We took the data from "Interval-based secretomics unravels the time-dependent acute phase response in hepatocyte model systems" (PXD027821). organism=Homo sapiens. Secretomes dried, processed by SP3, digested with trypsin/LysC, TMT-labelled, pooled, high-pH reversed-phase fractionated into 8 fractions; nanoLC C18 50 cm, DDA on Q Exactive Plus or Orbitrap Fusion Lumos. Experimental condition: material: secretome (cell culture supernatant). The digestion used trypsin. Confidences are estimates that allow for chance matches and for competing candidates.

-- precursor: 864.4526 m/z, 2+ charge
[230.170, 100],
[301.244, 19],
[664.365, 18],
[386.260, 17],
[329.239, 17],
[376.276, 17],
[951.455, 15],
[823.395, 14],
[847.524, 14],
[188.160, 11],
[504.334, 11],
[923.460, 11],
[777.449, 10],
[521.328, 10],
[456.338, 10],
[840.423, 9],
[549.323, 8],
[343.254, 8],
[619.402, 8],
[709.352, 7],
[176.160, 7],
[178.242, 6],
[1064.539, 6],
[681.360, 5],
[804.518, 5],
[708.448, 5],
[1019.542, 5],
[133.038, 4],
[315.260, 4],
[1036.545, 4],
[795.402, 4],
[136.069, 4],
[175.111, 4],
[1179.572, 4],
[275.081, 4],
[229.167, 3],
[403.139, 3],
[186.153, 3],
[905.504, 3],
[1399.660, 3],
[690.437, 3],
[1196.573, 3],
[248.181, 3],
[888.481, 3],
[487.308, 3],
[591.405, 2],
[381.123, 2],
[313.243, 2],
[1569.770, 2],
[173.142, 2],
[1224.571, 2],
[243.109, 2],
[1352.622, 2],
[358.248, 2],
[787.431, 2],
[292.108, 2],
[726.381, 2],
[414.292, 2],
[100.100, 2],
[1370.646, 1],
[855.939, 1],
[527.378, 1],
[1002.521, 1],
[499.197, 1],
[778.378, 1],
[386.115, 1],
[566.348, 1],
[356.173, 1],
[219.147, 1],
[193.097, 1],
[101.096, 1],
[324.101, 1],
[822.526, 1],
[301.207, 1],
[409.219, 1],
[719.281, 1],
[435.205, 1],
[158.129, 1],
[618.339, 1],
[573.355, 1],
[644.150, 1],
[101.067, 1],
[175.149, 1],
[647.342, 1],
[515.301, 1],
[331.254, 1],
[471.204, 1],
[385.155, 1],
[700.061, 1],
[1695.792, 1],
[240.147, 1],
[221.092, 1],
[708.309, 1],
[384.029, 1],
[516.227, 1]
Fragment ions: cleaved tag at 230.170, a1 at 301.244, b1 at 329.239, y1 at 376.276, int(GYC(+57.02)) at 381.123, b2 at 386.260, int(C(+57.02)NQ) at 403.139, y2-NH3 at 487.308, y2 at 504.334, a3 at 521.328, b3 at 549.323, y3-NH3 at 647.342, y3 at 664.365, a4 at 681.360, b4 at 709.352, y4 at 777.449, a5 at 795.402, b5 at 823.395, prec-NH3^2 at 855.939, y5-NH3 at 888.481, y5 at 905.504, a6 at 923.460, b6 at 951.455, y6-NH3 at 1002.521, y6 at 1019.542, a7 at 1036.545, b7 at 1064.539, y7 at 1179.572, a8 at 1196.573, b8 at 1224.571, b9 at 1352.622, y9 at 1399.660
Match: (+229.16)-VGYC(+57.02)NQLC(+57.02)QK(+229.16)
How sure: 99%
PTMs: a TMT 6/10/11-plex tag on the N-terminus, carbamidomethylation on C4, carbamidomethylation on C8 and a TMT 6/10/11-plex tag on K10
Molecular formula: C68[13C]8H124N18[15N]2O21S2
Calculated monoisotopic mass: 1726.8900 Da
Share of listed intensity explained: 65%
Bonds covered: 9 of 9
Protein's organism: Homo sapiens
Measured neutral mass: 1726.891 Da